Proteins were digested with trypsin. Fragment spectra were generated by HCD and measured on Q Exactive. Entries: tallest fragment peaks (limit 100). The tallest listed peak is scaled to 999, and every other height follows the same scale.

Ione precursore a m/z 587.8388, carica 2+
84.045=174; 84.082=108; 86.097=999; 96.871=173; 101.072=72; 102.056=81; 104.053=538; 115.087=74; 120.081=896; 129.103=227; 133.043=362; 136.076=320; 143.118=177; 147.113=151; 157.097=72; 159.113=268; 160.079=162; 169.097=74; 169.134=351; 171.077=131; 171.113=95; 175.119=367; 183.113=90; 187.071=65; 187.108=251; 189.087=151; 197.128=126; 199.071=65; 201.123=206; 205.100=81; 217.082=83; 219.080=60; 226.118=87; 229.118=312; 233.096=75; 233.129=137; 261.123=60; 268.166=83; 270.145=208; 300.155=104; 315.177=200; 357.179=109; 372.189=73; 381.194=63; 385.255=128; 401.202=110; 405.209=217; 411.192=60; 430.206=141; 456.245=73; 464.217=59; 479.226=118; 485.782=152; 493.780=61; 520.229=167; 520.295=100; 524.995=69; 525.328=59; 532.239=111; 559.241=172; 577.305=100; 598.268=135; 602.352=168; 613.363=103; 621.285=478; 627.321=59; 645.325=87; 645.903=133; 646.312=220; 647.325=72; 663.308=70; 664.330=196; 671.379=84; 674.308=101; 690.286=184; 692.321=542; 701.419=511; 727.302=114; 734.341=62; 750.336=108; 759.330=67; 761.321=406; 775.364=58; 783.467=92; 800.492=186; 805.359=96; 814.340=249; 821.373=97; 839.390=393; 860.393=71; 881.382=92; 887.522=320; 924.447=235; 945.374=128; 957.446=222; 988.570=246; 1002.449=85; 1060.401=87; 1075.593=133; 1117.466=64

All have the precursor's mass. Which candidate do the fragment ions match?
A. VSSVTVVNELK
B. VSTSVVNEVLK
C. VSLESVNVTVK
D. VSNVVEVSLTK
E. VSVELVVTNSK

B.

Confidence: 99%
Annotated peaks:
147.11 → y1 +K
602.35 → y5
701.42 → y6 +V
800.49 → y7 +V
887.52 → y8 +S
988.57 → y9 +T
1075.59 → y10 +S
187.11 → b2 +VS
129.10 → y1-H2O
783.47 → y7-NH3
485.78 → y9-H2O++
169.10 → b2-H2O
270.15 → b3-H2O
357.18 → b4-H2O
456.25 → b5-H2O
159.11 → a2
84.05 → E-H2O immonium
84.08 → K-NH3 immonium
86.10 → L/I immonium
102.06 → E immonium